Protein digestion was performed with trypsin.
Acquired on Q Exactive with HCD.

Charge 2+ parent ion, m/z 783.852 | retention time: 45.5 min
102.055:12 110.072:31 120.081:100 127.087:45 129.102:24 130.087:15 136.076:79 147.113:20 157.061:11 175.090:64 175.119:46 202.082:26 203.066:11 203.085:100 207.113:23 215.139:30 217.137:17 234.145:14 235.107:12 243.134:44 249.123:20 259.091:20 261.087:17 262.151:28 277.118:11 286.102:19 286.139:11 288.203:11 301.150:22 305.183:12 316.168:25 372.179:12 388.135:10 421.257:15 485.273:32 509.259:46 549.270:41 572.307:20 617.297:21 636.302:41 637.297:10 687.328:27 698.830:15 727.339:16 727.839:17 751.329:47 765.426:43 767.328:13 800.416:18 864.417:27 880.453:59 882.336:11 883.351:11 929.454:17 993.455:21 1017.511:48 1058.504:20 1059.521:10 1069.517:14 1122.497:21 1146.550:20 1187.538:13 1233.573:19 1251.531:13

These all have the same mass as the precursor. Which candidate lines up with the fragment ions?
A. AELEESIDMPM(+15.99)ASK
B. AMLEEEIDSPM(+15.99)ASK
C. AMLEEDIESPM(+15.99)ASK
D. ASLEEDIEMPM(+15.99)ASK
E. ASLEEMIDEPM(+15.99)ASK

Candidate B. Matched b and y ions: 4 for A, 12 for B, 10 for C, 4 for D and 4 for E.

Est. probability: 99%
Peaks accounted for: Imm-E at 102.06, y1-H2O at 129.10, y1-NH3 at 130.09, y1 at 147.11, a2 at 175.09, b2 at 203.09, y2 at 234.15, y3 at 305.18, b3 at 316.17, int. LEE at 372.18, int. EEE at 388.14, y5-CH4SO at 485.27, y5 at 549.27, y6-CH4SO at 572.31, y6 at 636.30, y7-CH4SO at 687.33, y7 at 751.33, y8-CH4SO at 800.42, y8 at 864.42, y9-CH4SO at 929.45, y9 at 993.46, y10-CH4SO at 1058.50, y10 at 1122.50, y11-CH4SO at 1187.54, y11 at 1251.53